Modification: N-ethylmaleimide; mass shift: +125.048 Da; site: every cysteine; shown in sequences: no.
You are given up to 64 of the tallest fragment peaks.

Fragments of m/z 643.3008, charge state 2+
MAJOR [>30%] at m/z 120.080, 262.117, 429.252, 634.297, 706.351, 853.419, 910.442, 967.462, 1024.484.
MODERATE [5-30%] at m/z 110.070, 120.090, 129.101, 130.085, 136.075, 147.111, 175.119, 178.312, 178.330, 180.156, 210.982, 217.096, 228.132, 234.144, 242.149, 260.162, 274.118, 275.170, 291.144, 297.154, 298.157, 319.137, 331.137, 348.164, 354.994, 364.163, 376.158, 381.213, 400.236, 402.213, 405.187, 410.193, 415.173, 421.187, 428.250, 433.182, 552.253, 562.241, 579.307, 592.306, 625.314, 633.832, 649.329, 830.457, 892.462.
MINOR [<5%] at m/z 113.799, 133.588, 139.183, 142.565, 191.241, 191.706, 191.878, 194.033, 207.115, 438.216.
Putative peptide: GGFGGGFGGPGYGAK
Certainty: 0.99
Other contenders: none
Modified residues: none
Elemental formula: C59H80N16O17
Calculated monoisotopic mass: 1284.5887 Da
Mass error: -1.3 ppm
Share of listed intensity explained: 67%
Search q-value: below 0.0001
Precursor neutral mass: 1284.587 Da
Peptide ends: one end was not made by the enzyme
Order taken from the database: G1-F3, P10-Y12, G13-A14
Ion assignments: 120.080 is F immonium; 129.101 is y1-H2O; 130.085 is y1-NH3; 136.075 is Y immonium; 147.111 is y1; 262.117 is b3; 275.170 is y3; 291.144 is a4; 319.137 is b4; 348.164 is a5; 376.158 is b5; 405.187 is a6; 415.173 is b6-H2O; 433.182 is b6; 562.241 is b7-H2O; 592.306 is y6; 634.297 is precursor-H2O^2+; 649.329 is y7; 706.351 is y8; 853.419 is y9; 910.442 is y10; 967.462 is y11; 1024.484 is y12

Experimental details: Species in the dataset: Yarrowia lipolytica and Rhodotorula toruloides. Conditions of this sample: strain: IFO0880; material: cells; method: label-free data-dependent acquisition, Orbitrap Fusion Lumos. Digestion was done with trypsin. The fragments were produced by HCD.